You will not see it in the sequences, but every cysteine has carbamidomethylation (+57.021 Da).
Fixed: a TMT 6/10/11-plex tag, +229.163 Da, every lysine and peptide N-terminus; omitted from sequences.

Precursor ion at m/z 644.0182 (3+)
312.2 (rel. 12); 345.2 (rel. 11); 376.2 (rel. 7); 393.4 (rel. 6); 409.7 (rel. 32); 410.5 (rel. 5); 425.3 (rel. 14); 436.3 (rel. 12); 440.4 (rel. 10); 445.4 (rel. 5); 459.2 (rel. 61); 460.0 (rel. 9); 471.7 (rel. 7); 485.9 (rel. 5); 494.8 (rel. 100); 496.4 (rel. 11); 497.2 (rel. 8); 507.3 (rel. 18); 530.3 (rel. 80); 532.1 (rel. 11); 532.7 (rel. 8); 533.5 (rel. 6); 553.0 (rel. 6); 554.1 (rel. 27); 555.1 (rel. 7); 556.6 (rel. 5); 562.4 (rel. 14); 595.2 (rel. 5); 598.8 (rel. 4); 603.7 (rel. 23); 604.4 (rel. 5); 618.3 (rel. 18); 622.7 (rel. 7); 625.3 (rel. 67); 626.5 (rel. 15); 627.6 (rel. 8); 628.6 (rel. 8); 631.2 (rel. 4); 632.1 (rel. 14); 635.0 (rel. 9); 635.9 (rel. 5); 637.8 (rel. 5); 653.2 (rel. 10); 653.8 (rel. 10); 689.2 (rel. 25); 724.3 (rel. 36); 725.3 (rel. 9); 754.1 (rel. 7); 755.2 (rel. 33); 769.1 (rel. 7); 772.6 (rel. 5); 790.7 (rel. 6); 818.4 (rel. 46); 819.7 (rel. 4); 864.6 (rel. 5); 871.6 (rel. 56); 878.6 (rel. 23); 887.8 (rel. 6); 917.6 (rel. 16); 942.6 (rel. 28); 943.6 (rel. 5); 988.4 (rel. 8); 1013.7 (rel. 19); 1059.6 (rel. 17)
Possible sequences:
- YPQAEVAAFVAELHR - 0.99
Formula: C86[13C]4H137N22[15N]O24; Calculated monoisotopic mass: 1929.0311 Da; Bonds covered: 12 of 14; From protein: Maltase (PAPYR_6319, A0ABQ8UFK0); Precursor neutral mass: 1929.033 Da
Ions assigned:
312.2 (rel. 12) y_2; 345.2 (rel. 11) unassigned; 376.2 (rel. 7) unassigned; 393.4 (rel. 6) b_1; 409.7 (rel. 32) b_5^2+; 410.5 (rel. 5) unassigned; 425.3 (rel. 14) y_3; 436.3 (rel. 12) y_7^2+; 440.4 (rel. 10) unassigned; 445.4 (rel. 5) unassigned; 459.2 (rel. 61) b_6^2+; 460.0 (rel. 9) unassigned; 471.7 (rel. 7) y_8^2+; 485.9 (rel. 5) b_7-18^2+; 494.8 (rel. 100) b_7^2+; 496.4 (rel. 11) unassigned; 497.2 (rel. 8) unassigned; 507.3 (rel. 18) y_9^2+; 530.3 (rel. 80) b_8^2+; 532.1 (rel. 11) unassigned; 532.7 (rel. 8) unassigned; 533.5 (rel. 6) unassigned; 553.0 (rel. 6) unassigned; 554.1 (rel. 27) y_4; 555.1 (rel. 7) y_4 iso1; 556.6 (rel. 5) unassigned; 562.4 (rel. 14) unassigned; 595.2 (rel. 5) unassigned; 598.8 (rel. 4) unassigned; 603.7 (rel. 23) unassigned; 604.4 (rel. 5) unassigned; 618.3 (rel. 18) b_3; 622.7 (rel. 7) unassigned; 625.3 (rel. 67) y_5; 626.5 (rel. 15) y_5 iso1; 627.6 (rel. 8) unassigned; 628.6 (rel. 8) unassigned; 631.2 (rel. 4) unassigned; 632.1 (rel. 14) unassigned; 635.0 (rel. 9) unassigned; 635.9 (rel. 5) unassigned; 637.8 (rel. 5) unassigned; 653.2 (rel. 10) unassigned; 653.8 (rel. 10) b_10^2+; 689.2 (rel. 25) b_11^2+ or b_4; 724.3 (rel. 36) y_6; 725.3 (rel. 9) y_6 iso1; 754.1 (rel. 7) unassigned; 755.2 (rel. 33) unassigned; 769.1 (rel. 7) unassigned; 772.6 (rel. 5) unassigned; 790.7 (rel. 6) unassigned; 818.4 (rel. 46) b_5; 819.7 (rel. 4) unassigned; 864.6 (rel. 5) unassigned; 871.6 (rel. 56) y_7; 878.6 (rel. 23) b_14^2+; 887.8 (rel. 6) unassigned; 917.6 (rel. 16) b_6; 942.6 (rel. 28) y_8; 943.6 (rel. 5) y_8 iso1; 988.4 (rel. 8) b_7; 1013.7 (rel. 19) y_9; 1059.6 (rel. 17) b_8

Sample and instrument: Sample organism: Paratrimastix pyriformis. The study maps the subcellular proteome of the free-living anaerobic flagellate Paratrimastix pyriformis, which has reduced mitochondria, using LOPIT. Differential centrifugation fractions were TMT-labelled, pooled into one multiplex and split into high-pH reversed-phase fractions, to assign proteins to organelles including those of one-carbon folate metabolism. Recorded for this sample: material: cells; tmt channels: differential centrifugation subcellular fractions (LOPIT). Digestion of the proteins employed trypsin. Fragmentation: CID; instrument: Orbitrap Fusion. Expect fragment mass errors of up to 0.5 m/z.